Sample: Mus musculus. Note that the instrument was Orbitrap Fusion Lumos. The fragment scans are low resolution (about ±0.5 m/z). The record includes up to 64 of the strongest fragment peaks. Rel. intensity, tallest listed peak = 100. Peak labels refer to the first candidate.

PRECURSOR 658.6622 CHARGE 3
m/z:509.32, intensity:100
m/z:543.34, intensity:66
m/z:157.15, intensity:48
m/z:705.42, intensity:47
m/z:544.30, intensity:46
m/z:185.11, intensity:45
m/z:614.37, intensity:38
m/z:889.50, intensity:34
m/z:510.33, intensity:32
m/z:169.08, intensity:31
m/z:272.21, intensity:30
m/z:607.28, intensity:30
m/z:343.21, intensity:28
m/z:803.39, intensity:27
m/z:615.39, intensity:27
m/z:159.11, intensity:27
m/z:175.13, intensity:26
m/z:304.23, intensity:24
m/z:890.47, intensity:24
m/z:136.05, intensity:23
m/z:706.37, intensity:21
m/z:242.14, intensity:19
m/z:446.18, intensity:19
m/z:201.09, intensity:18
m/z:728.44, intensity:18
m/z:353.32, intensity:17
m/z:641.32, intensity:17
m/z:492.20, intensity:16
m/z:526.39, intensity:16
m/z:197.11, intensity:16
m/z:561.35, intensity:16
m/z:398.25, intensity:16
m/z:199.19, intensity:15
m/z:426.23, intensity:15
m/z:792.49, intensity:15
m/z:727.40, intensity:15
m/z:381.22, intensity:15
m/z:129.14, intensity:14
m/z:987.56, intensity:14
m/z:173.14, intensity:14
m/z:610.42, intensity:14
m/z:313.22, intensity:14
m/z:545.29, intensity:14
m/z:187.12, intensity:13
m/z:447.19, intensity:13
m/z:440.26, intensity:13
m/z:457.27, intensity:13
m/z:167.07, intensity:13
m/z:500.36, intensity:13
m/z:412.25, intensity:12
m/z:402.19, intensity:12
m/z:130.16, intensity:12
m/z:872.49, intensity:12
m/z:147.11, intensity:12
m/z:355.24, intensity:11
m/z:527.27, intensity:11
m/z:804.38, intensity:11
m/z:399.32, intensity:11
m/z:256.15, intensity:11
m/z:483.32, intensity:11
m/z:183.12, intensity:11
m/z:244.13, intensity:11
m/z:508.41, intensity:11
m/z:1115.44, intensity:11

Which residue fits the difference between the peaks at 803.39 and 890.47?
Gap: 87.08 | Match: serine (S) | Residue mass: 87.03

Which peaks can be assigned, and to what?
  175.13 y1
  343.21 y3
  607.28 y5
  304.23 y5++
  706.37 y6
  803.39 y7
  402.19 y7++
  890.47 y8
  185.11 b2
  256.15 b3
  313.22 b4
  426.23 b5
  641.32 b7
  728.44 b8
  412.25 y4-H3PO4
  492.20 y4-H2O
  509.32 y5-H3PO4
  705.42 y7-H3PO4
  792.49 y8-H3PO4
  889.50 y9-H3PO4
  398.25 a5
  526.39 a6
  157.15 a2 or y1-H2O
  987.56 b11 or y9
  804.38 y7 isotope

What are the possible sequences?
#1 ALAGLQSSSATPSPVPS(+79.97)PAR: very high

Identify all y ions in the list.
y1, y3, y5, y6, y7 and y8.